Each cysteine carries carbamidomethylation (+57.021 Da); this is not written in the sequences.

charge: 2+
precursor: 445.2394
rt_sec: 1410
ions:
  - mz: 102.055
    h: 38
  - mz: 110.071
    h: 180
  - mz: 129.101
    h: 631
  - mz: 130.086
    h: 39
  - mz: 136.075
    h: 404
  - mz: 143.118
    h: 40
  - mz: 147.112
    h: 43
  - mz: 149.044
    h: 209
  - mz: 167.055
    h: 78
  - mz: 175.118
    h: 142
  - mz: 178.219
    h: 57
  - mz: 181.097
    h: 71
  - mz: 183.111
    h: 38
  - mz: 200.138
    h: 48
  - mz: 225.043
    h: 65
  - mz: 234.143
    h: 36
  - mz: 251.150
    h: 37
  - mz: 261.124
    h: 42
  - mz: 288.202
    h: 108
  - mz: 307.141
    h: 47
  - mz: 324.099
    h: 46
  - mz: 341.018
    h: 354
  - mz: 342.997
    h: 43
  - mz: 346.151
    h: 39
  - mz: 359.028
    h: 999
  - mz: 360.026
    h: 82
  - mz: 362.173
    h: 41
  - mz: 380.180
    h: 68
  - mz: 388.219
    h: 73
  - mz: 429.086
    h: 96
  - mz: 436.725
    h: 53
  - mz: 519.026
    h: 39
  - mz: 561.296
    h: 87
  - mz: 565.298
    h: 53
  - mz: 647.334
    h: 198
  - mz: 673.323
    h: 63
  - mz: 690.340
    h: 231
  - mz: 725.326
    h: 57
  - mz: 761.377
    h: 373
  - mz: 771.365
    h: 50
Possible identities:
#1 KAEEKER (prob. 95%)
PTMs: none
Mass error: -2.5 ppm
Bonds covered: 4 of 6
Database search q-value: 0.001
Neutral mass: 888.464 Da
Annotation:
* 761.377 = y6
* 690.340 = y5
* 175.118 = y1
* 561.296 = y4
* 436.725 = parent-NH3++
* 200.138 = b2
* 183.111 = b2-NH3
* 102.055 = Imm-E

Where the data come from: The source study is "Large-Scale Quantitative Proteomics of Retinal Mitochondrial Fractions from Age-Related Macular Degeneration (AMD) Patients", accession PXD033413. Taxonomy: Homo sapiens. The sample: material: retinal pigment epithelium, organelle-enriched fraction; clinical group: no AMD (Minnesota Grading System stage 1). Peptides were produced with trypsin as the protease. The peptides were measured on Orbitrap Fusion Lumos.